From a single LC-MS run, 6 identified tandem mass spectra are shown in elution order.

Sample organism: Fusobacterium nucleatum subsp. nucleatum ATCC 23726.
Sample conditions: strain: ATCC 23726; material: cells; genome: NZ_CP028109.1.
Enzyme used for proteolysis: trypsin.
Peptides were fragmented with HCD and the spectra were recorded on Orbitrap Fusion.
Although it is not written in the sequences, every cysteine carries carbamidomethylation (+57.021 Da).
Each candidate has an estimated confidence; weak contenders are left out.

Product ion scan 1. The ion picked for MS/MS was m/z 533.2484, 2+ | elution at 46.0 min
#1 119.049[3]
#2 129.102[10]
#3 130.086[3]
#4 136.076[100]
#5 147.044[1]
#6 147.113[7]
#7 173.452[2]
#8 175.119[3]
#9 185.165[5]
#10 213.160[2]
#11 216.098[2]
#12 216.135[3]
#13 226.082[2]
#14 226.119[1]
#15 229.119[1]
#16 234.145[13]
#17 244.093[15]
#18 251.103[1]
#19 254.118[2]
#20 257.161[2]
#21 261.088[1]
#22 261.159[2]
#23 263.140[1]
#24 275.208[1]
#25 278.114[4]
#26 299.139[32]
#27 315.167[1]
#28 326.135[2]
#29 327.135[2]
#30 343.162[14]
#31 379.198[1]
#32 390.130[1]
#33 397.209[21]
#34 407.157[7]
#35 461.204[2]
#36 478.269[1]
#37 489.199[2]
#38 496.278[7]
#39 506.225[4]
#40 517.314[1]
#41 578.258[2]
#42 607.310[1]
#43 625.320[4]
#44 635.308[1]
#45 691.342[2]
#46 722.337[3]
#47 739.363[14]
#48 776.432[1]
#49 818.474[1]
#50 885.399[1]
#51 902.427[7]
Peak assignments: 147.113 [y1] | 234.145 [y2] | 397.209 [y3] | 496.278 [y4] | 625.320 [y5] | 739.363 [y6] | 902.427 [y7] | 327.135 [b2] | 129.102 [y1-H2O] | 130.086 [y1-NH3] | 216.135 [y2-H2O] | 379.198 [y3-H2O] | 478.269 [y4-H2O] | 607.310 [y5-H2O] | 722.337 [y6-NH3] | 885.399 [y7-NH3] | 299.139 [a2] | 216.098 [int NE-CO] | 226.082 [int NE-H2O] | 229.119 [int EV] | 244.093 [int NE] | 251.103 [int YS] | 263.140 [int VY] | 278.114 [int YN] | 343.162 [int NEV] | 407.157 [int YNE] | 506.225 [int YNEV] | 136.076 [imm. Y]
Suggested sequence: YYNEVYSK (confidence 99%)
Error: +0.7 ppm | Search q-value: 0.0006

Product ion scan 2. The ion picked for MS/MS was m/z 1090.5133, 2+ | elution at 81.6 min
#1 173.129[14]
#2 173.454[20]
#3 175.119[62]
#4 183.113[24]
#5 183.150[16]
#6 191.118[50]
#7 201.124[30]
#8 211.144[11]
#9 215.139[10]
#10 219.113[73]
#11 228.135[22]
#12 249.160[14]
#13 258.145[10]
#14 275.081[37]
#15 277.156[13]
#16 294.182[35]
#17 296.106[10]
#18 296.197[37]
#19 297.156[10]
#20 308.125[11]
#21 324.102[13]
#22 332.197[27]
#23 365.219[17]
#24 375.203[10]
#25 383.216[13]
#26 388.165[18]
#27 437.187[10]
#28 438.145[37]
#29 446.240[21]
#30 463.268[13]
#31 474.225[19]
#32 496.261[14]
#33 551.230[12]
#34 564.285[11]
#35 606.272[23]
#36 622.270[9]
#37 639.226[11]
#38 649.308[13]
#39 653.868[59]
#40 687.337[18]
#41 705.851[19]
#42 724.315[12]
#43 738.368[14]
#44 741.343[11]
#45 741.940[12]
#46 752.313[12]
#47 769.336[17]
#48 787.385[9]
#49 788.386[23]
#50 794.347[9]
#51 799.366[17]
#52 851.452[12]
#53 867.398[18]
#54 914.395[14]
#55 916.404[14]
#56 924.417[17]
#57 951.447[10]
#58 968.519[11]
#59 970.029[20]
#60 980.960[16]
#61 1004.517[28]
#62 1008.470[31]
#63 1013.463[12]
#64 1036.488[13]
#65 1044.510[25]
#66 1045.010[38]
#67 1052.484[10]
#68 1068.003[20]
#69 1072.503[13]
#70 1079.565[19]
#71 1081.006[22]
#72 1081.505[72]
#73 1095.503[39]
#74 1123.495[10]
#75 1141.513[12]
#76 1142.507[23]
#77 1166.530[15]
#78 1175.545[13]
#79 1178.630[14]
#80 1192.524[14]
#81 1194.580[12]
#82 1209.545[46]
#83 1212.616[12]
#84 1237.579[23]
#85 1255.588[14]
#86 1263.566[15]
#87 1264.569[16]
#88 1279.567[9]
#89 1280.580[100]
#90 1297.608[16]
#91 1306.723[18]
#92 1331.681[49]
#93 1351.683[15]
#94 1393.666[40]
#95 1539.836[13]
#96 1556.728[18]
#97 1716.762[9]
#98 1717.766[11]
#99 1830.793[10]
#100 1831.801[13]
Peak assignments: 175.119 [y1] | 1297.608 [y11] | 649.308 [y11++] | 705.851 [y12++] | 787.385 [y13++] | 867.398 [y14++] | 924.417 [y15++] | 980.960 [y16++] | 219.113 [b2] | 332.197 [b3] | 446.240 [b4] | 606.272 [b5] | 769.336 [b6] | 474.225 [y3-NH3] | 687.337 [y5-NH3] | 788.386 [y6-NH3] | 951.447 [y7-NH3] | 1008.470 [y8-NH3] | 1095.503 [y9-NH3] | 1209.545 [y10-NH3] | 1280.580 [y11-NH3] | 1393.666 [y12-NH3] | 1556.728 [y13-NH3] | 1716.762 [y14-NH3] | 752.313 [b6-NH3] | 1830.793 [b16-H2O] | 191.118 [a2] | 741.343 [a6] | 1081.006 [precursor-H2O++] | 1081.505 [precursor-NH3++] | 228.135 [int IN] | 249.160 [int YI-CO] | 275.081 [int NC] | 277.156 [int YI] | 296.106 [int CY-CO] | 308.125 [int SGY] | 324.102 [int CY] | 375.203 [int FIN] | 388.165 [int INC] | 437.187 [int CYI] | 438.145 [int NCY] | 551.230 [int INCY] | 1717.766 [y14-NH3 iso1] | 1831.801 [b16-H2O iso1]
Suggested sequence: AFINCYIANSGYTNVCRR with an M+1 precursor (confidence 90%)
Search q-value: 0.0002

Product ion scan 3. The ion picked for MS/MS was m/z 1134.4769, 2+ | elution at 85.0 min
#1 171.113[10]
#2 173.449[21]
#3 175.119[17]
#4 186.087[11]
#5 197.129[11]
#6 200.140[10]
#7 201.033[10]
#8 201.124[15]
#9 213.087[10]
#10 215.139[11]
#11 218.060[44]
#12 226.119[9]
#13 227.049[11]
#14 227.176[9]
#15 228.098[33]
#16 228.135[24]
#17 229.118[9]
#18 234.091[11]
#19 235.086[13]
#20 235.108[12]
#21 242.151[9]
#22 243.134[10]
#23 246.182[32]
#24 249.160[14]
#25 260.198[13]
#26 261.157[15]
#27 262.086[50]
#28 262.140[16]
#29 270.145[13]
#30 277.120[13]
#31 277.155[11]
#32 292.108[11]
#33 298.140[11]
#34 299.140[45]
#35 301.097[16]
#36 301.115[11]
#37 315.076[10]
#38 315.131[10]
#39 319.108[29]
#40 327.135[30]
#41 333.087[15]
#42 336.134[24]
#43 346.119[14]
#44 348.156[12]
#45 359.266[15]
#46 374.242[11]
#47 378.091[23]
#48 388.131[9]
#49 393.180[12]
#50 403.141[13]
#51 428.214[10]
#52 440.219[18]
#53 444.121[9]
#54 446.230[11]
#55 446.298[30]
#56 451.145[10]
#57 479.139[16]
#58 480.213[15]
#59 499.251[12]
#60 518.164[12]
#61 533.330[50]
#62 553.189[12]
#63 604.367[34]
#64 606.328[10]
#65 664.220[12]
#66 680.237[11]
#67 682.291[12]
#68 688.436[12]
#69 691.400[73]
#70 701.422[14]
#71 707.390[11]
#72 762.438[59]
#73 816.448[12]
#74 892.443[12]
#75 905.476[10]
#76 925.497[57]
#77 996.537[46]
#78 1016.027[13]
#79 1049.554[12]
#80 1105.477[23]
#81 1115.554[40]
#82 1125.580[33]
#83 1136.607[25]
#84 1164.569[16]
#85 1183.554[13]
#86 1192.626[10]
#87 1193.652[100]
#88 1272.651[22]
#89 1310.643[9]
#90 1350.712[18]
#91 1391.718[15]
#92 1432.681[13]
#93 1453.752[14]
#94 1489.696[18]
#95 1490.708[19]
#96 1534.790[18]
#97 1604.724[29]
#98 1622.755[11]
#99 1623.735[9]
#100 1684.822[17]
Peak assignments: 246.182 [y2] | 359.266 [y3] | 446.298 [y4] | 533.330 [y5] | 604.367 [y6] | 691.400 [y7] | 762.438 [y8] | 925.497 [y9] | 996.537 [y10] | 1125.580 [y11] | 1272.651 [y12] | 1432.681 [y13] | 1489.696 [y14] | 1604.724 [y15] | 262.086 [b2] | 319.108 [b3] | 479.139 [b4] | 664.220 [b6] | 301.097 [b3-H2O] | 234.091 [a2] | 451.145 [a4] | 301.115 [int GQN[Deamidated]] | 333.087 [int N[Deamidated]GC] | 346.119 [int CGQ] | 348.156 [int FEA] | 378.091 [int CGC] | 393.180 [int AYAS] | 403.141 [int GCGQ] | 1490.708 [y14 iso1]
Suggested sequence: TCGCGQN[Deamidated]GCFEAYASASSLVK (confidence 98%)
Error: +4.4 ppm | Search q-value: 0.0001

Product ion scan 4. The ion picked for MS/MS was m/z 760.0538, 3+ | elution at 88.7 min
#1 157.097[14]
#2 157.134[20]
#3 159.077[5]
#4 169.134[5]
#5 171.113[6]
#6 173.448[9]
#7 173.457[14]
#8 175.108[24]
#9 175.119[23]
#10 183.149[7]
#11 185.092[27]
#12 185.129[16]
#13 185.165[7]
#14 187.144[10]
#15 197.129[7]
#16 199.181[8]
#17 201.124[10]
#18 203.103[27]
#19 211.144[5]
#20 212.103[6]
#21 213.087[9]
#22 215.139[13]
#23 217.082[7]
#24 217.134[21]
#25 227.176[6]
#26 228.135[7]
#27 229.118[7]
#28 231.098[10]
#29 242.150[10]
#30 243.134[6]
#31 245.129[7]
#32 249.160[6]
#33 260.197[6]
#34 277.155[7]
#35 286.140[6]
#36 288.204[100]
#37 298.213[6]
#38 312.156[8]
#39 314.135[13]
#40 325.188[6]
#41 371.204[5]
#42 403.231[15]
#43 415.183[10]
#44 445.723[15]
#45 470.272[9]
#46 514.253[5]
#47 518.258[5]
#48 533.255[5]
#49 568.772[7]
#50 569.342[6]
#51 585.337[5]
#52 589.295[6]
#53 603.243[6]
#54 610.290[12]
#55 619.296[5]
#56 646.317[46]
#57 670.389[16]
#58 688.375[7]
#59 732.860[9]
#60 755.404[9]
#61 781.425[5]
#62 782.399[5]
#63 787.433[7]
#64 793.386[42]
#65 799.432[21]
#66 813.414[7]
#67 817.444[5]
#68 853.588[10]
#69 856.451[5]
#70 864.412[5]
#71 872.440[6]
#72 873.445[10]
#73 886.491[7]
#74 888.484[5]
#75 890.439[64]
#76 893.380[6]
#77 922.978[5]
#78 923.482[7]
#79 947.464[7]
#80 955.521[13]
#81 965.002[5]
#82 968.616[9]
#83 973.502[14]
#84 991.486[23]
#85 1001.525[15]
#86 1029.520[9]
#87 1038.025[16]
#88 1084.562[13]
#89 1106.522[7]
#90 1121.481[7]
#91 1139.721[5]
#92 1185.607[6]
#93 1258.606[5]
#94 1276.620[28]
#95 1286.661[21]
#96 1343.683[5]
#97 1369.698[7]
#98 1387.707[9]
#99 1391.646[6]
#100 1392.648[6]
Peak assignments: 175.119 [y1] | 288.204 [y2] | 403.231 [y3] | 518.258 [y4] | 589.295 [y5] | 646.317 [y6] | 793.386 [y7] | 890.439 [y8] | 445.723 [y8++] | 991.486 [y9] | 1106.522 [y10] | 1276.620 [y12] | 1391.646 [y13] | 873.445 [y16++] | 922.978 [y17++] | 973.502 [y18++] | 1038.025 [y19++] | 203.103 [b2] | 787.433 [b7] | 1001.525 [b9] | 1286.661 [b12] | 1387.707 [b13] | 1258.606 [y12-H2O] | 1029.520 [y19-NH3++] | 185.092 [b2-H2O] | 314.135 [b3-H2O] | 415.183 [b4-H2O] | 514.253 [b5-H2O] | 1369.698 [b13-H2O] | 175.108 [a2] | 171.113 [int GL] | 201.124 [int TV] | 213.087 [int TE-H2O] | 217.082 [int DT] | 217.134 [int PF-CO] | 229.118 [int LD] | 231.098 [int TE] | 245.129 [int PF] | 286.140 [int N[Deamidated]GL] | 371.204 [int RVN[Deamidated]] | 470.272 [int VRVN[Deamidated]] | 603.243 [int PFGADD] | 923.482 [y17++ iso1] | 1392.648 [y13 iso1]
Suggested sequence: TTETVVRVN[Deamidated]GLDTPFGADDIR with an M+1 precursor (confidence 90%)

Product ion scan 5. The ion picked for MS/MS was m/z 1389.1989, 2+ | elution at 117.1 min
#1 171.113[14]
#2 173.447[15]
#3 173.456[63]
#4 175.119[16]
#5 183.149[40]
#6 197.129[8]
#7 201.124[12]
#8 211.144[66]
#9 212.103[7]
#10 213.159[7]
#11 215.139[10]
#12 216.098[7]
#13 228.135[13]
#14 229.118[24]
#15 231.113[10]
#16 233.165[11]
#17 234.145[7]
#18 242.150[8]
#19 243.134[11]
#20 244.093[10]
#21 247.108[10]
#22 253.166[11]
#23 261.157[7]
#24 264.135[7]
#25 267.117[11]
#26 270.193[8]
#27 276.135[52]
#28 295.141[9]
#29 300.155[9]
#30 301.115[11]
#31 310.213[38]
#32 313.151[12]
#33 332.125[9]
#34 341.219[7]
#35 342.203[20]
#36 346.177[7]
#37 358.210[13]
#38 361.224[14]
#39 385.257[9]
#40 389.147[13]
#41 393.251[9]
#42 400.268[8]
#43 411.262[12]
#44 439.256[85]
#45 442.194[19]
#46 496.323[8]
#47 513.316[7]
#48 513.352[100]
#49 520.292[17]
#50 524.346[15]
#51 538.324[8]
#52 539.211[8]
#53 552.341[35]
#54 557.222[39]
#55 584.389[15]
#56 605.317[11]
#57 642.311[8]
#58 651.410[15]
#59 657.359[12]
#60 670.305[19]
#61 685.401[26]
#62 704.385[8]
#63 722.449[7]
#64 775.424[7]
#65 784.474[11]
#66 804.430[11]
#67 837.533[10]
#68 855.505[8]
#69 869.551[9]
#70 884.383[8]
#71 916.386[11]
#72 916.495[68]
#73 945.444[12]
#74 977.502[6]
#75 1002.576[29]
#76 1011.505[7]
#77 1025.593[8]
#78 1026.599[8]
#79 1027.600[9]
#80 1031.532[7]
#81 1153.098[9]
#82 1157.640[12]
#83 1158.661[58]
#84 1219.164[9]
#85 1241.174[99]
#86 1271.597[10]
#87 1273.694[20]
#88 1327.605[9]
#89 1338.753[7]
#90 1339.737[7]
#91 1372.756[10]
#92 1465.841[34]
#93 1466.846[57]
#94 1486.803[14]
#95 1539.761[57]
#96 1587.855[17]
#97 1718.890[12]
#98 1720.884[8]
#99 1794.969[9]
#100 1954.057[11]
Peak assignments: 400.268 [y3] | 513.352 [y4] | 685.401 [y6] | 784.474 [y7] | 855.505 [y8] | 1002.576 [y9] | 1158.661 [y11] | 1273.694 [y12] | 1372.756 [y13] | 1486.803 [y14] | 1587.855 [y15] | 1718.890 [y16] | 916.495 [y17++] | 276.135 [b3] | 945.444 [b9] | 496.323 [y4-NH3] | 228.135 [int AVG] | 295.141 [int PTN-H2O] | 313.151 [int PTN] | 442.194 [int PTNE] | 557.222 [int PTNED] | 670.305 [int PTNEDL]
Suggested sequence: AGFIPTNEDLMTNVDGVFAVGDIRPK with an M+1 precursor (confidence 98%)
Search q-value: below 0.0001

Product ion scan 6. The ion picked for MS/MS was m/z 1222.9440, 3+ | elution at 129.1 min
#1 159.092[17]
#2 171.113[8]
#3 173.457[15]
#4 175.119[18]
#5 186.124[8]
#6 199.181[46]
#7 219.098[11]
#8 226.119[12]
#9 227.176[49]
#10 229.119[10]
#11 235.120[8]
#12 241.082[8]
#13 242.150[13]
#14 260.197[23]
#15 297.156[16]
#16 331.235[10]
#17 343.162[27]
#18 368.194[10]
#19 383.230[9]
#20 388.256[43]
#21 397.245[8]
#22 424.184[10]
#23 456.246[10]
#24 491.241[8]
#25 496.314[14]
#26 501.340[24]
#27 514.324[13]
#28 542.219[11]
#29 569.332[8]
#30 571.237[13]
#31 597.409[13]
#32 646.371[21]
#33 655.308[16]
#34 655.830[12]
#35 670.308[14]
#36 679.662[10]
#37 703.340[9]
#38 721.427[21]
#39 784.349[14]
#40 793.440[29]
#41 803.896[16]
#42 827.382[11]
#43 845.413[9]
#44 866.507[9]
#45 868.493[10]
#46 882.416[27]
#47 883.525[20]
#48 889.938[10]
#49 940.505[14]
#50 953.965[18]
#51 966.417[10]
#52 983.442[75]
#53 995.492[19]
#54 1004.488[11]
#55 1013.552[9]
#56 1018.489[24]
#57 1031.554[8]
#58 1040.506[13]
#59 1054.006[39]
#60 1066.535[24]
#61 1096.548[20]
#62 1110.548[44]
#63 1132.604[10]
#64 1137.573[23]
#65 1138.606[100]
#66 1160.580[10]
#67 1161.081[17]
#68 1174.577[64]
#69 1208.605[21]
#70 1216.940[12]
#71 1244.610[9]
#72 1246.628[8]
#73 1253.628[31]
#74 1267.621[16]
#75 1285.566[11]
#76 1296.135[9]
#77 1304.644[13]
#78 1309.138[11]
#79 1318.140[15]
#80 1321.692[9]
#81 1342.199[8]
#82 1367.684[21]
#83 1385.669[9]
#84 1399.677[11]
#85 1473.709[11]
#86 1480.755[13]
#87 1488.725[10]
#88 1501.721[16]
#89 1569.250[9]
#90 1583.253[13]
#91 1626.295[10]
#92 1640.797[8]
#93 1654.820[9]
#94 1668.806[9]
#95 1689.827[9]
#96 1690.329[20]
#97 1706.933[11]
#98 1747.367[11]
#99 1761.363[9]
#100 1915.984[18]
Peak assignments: 260.197 [y2] | 331.235 [y3] | 388.256 [y4] | 501.340 [y5] | 721.427 [y7] | 868.493 [y8] | 1031.554 [y9] | 1132.604 [y10] | 1342.199 [y24++] | 983.442 [b9] | 803.896 [b15++] | 889.938 [b17++] | 953.965 [b18++] | 1018.489 [b19++] | 1054.006 [b20++] | 1110.548 [b21++] | 1174.577 [b22++] | 1267.621 [b23++] | 1318.140 [b24++] | 1399.677 [b25++] | 1501.721 [b27++] | 1583.253 [b28++] | 703.340 [b7-H2O] | 966.417 [b9-NH3] | 845.413 [b16-H2O++] | 1309.138 [b24-H2O++] | 1216.940 [precursor-NH3+++] | 242.150 [int LGA] | 159.092 [imm. W]
Suggested sequence: RMAAAYGFDIGRPAETAQEAIQWTYFGYLGAIK with an M+1 precursor (confidence 99%)
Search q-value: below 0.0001